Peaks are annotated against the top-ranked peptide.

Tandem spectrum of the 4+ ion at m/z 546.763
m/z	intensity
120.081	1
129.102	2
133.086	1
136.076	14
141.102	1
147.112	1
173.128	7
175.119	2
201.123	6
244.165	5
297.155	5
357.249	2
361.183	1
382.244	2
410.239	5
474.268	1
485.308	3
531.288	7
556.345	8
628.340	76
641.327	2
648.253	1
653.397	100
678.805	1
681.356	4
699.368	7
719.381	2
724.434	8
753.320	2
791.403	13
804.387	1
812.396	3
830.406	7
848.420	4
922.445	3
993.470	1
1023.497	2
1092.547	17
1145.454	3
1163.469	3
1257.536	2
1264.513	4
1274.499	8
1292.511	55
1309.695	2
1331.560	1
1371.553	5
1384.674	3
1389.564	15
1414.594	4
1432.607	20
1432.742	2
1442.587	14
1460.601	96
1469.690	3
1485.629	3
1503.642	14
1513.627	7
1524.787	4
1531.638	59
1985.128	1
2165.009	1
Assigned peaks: 147.11 is y(1); 244.17 is y(2); 357.25 is y(3); 485.31 is y(4); 556.35 is y(5); 653.40 is y(6); 724.43 is y(7); 1384.67 is y(13); 1163.47 is b(10); 1292.51 is b(11); 1389.56 is b(12); 1460.60 is b(13); 1531.64 is b(14); 129.10 is y(1)-H2O; 1145.45 is b(10)-H2O; 1274.50 is b(11)-H2O; 1371.55 is b(12)-H2O; 1442.59 is b(13)-H2O; 1513.63 is b(14)-H2O; 201.12 is a(2); 1264.51 is a(11); 1432.61 is a(13); 1503.64 is a(14); 297.16 is internal-PAQ; 410.24 is internal-PAQL
Peptide: EVQQPSMPVEEPAAPAQLPK + a calcium ion in place of two protons (+37.947 Da) (site open)
Posterior probability: 90%
Source protein: Hematopoietic lineage cell-specific protein (Hcls1, P49710)
Protein's organism: Mus musculus

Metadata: Sample species: Mus musculus. Sample conditions: material: CD4+ effector T cells; extract: Strep-Tactin affinity purification of PD-1 complexes. The proteins had been digested by trypsin. Source instrument: Orbitrap Fusion Lumos. Fragment peaks have been charge-reduced to 1+ wherever their charge could be determined.